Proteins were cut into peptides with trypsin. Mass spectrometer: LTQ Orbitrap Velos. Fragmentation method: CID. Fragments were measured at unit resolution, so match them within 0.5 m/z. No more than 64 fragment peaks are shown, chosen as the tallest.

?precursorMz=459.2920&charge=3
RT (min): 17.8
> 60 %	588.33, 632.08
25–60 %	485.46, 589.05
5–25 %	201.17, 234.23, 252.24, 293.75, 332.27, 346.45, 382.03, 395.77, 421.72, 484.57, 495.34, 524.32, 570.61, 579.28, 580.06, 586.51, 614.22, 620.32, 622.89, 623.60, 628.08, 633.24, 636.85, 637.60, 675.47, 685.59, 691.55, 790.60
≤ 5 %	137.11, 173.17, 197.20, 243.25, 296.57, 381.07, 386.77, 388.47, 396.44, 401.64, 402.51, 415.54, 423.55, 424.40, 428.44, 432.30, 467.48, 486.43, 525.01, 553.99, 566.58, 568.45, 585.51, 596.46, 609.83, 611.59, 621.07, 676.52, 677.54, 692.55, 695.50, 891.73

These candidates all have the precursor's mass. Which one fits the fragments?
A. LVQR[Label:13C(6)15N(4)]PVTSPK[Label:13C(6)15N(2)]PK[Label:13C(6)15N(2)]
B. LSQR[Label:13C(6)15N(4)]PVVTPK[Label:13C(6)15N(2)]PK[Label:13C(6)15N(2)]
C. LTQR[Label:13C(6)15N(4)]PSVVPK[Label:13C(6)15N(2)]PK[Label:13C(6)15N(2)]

Answer: B
b and y ions with a match: 9 for A, 19 for B and 8 for C.

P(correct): 0.99
What each peak is:
| m/z | ion |
|---|---|
| 201.17 | b(2) |
| 252.24 | y(2) |
| 346.45 | b(6)++ |
| 388.47 | y(3) |
| 395.77 | b(7)++ |
| 485.46 | y(4) |
| 486.43 | y(4) M+1 |
| 495.34 | b(4) |
| 524.32 | y(9)++ |
| 568.45 | y(5)-H2O |
| 586.51 | y(5) |
| 588.33 | y(10)++ |
| 611.59 | b(11)++ |
| 632.08 | y(11)++ |
| 685.59 | y(6) |
| 691.55 | b(6) |
| 692.55 | b(6) M+1 |
| 790.60 | b(7) |
| 891.73 | b(8) |